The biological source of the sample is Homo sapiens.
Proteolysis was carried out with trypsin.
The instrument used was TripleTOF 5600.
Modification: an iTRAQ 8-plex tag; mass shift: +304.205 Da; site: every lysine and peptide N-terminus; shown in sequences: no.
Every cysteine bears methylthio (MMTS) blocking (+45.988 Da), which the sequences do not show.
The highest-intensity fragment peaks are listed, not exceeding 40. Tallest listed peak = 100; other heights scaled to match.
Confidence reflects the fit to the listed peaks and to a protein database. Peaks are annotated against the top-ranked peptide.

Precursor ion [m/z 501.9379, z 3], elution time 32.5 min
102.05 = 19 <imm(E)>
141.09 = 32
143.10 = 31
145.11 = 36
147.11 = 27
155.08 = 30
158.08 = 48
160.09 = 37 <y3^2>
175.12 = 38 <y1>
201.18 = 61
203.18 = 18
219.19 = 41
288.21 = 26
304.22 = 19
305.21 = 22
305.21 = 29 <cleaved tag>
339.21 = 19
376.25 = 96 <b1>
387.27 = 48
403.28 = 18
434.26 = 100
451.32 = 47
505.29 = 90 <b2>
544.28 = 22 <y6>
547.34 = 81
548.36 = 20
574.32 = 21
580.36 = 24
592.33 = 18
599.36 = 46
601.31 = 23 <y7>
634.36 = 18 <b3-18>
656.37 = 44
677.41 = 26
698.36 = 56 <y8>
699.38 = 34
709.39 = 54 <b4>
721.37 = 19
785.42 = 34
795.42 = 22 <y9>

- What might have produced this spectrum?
  AEFGPPGPGAGSR - 90%

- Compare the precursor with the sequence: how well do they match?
  Calculated m/z 501.9334 implies an error of +8.9 ppm.

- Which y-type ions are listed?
  y1, y3, y6, y7, y8 and y9.

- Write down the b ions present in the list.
  b1, b2 and b4.

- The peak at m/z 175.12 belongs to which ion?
  The ion y1 accounts for m/z 175.12: the last residue (R), charge 1+.